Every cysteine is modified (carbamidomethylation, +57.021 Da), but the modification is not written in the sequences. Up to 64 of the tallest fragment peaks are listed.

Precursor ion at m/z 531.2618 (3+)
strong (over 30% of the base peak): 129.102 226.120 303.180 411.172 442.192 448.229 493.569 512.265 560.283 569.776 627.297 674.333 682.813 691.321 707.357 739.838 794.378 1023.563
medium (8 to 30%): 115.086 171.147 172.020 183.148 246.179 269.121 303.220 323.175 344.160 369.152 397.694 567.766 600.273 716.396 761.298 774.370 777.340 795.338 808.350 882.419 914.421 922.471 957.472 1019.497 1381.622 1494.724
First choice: LPQDDTKSFQEQR
Assignment confidence: high, 99%
Calculated monoisotopic mass: 1590.7638 Da | Share of listed intensity explained: 54% | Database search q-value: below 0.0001 | Observed mass: 1590.764 Da
Peak assignments: 183.15: a2, 226.12: int PQ, 303.18: y2, 397.69: y6++, 493.57: y12+++, 512.27: y8++, 560.28: y4, 569.78: y9++, 627.30: y10++, 682.81: y11-NH3++, 691.32: y11++, 707.36: y5, 739.84: y12++, 777.34: y6-NH3, 794.38: y6, 922.47: y7, 1381.62: y11

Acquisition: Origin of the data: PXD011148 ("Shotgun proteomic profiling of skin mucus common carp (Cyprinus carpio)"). Source species: Cyprinus carpio. Recorded for this sample: material: skin mucus; treatment: Ichthyophthirius multifiliis exposure by cohabitation; time: 9 days post-exposure; group: exposed 9 days. The protein sample was treated with trypsin for digestion. The spectra were recorded on TripleTOF 5600.